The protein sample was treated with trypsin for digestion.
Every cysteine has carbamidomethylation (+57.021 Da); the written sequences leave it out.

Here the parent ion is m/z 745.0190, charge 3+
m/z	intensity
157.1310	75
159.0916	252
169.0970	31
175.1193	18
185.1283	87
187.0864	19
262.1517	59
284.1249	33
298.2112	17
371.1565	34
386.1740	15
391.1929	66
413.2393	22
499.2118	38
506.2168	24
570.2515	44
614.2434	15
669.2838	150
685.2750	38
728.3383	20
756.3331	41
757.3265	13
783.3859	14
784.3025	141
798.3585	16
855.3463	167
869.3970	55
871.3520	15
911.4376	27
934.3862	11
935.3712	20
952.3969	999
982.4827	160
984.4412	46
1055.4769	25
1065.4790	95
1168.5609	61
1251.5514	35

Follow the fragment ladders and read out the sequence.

Since the precursor at m/z 745.0190 has charge 3+, its neutral mass is 2232.035 Da.

y ladder (C-terminus first), start = water + proton (19.018):
y1 175.1193: +156.1015 = R
y2 262.1517: +87.0324 = S
y3 391.1929: +129.0412 = E
y4 506.2168: +115.0239 = D
y5 669.2838: +163.0670 = Y
y6 784.3025: +115.0187 = D
y7 855.3463: +71.0438 = A
y8 952.3969: +97.0506 = P
y9 1065.4790: +113.0821 = L/I
y10 1251.5514: +186.0724 = W
What is left from the last y ion to MH+: 981.49 = residues left unassigned

b fragments, read from the N-terminus, starting with one proton (1.007):
b2 185.1283: +184.1210 = a gap (could be A + L/I, in either order)
b3 298.2112: +113.0829 = L/I
b4 413.2393: +115.0281 = D
b(n) 783.3859: +370.1466 = residues left unassigned
b(n) 911.4376: +128.0517 = Q
b(n) 982.4827: +71.0451 = A
b(n) 1168.5609: +186.0782 = W

Putting the steps together: [184.1210 Da]LD[370.1466 Da]QAWLPADYDESR. This is not a full sequence. L stands for leucine or isoleucine, which have the same mass.

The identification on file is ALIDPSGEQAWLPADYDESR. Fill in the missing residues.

The gap of 184.1210 is AL, calculated 184.121.
The gap of 370.1466 is PSGE, calculated 370.149.
Whole peptide: calculated 2232.033 Da, measured 2232.035.

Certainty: 99%
Ions assigned:
- 157.1310: a2
- 159.0916: immonium W
- 169.0970: int PA
- 175.1193: y1
- 185.1283: b2
- 262.1517: y2
- 284.1249: int PAD
- 298.2112: b3
- 371.1565: int PSGE
- 391.1929: y3
- 413.2393: b4
- 499.2118: int PSGEQ
- 506.2168: y4
- 570.2515: int PSGEQA
- 669.2838: y5
- 783.3859: b8
- 784.3025: y6
- 855.3463: y7
- 911.4376: b9
- 934.3862: y8-H2O
- 935.3712: y8-NH3
- 952.3969: y8
- 982.4827: b10
- 1065.4790: y9
- 1168.5609: b11
- 1251.5514: y10